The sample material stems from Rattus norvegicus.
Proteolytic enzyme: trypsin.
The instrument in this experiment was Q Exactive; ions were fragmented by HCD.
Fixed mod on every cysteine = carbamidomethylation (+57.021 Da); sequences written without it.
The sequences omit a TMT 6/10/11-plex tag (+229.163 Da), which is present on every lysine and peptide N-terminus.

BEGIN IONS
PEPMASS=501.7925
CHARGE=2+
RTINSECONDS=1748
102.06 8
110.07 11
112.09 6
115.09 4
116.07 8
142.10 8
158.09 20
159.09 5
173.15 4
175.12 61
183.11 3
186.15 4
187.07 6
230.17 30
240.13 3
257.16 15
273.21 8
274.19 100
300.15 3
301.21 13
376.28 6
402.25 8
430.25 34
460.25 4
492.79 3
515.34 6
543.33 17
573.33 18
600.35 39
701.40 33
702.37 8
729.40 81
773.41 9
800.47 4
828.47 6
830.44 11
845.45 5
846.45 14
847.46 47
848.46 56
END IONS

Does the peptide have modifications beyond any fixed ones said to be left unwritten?
None to report.

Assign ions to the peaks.
y1	175.12
y2	274.19
y4	460.25
y5	573.33
y6	702.37
b1	301.21
b2	430.25
b3	543.33
b4	600.35
b5	729.40
b6	828.47
y1-17	158.09
y2-17	257.16
a1	273.21
a2	402.25
a3	515.34
a5	701.40
a6	800.47
precursor-18^2	492.79
int. GE	187.07
int. ELG	300.15
immonium E	102.06
immonium R-17	112.09
tag ion	230.17

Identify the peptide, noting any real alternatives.
AELGEVR, probability 99%

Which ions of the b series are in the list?
b1, b2, b3, b4, b5 and b6.

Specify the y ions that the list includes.
y1, y2, y4, y5 and y6.